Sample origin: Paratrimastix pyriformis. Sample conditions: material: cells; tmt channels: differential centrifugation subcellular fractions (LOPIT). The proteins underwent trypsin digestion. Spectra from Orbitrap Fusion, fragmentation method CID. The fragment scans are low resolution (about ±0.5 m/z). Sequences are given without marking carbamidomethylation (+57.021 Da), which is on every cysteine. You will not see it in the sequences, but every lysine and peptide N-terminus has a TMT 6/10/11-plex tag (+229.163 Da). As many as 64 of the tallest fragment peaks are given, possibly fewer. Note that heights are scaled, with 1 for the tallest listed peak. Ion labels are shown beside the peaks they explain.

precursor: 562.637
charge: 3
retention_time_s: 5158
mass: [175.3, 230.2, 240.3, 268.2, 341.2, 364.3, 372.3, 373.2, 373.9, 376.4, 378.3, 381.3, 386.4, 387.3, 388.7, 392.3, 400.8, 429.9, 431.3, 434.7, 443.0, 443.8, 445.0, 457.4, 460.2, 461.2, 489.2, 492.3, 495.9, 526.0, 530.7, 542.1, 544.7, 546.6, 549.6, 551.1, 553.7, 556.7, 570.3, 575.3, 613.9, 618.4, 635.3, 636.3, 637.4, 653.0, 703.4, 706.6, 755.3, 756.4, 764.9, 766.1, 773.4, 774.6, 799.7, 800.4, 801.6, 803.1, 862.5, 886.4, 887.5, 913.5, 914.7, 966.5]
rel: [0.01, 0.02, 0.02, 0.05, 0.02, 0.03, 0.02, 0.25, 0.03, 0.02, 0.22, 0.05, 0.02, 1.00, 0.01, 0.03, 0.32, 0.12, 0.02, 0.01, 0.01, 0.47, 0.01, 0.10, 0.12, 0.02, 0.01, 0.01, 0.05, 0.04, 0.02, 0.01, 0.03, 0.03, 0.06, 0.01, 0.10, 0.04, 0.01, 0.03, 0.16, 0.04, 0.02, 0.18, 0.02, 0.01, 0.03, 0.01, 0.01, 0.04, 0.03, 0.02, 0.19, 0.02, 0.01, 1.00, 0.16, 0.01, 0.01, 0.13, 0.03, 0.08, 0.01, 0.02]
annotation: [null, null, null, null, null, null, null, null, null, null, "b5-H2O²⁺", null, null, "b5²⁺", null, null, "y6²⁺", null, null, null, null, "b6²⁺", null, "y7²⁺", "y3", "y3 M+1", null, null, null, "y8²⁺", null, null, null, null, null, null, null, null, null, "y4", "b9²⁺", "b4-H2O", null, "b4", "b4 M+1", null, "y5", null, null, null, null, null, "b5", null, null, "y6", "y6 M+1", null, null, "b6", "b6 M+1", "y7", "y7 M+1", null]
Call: VGYSHLPQDWVR (0.99)
Formula: C75[13C]4H117N20[15N]O20
Calculated monoisotopic mass: 1684.8888 Da
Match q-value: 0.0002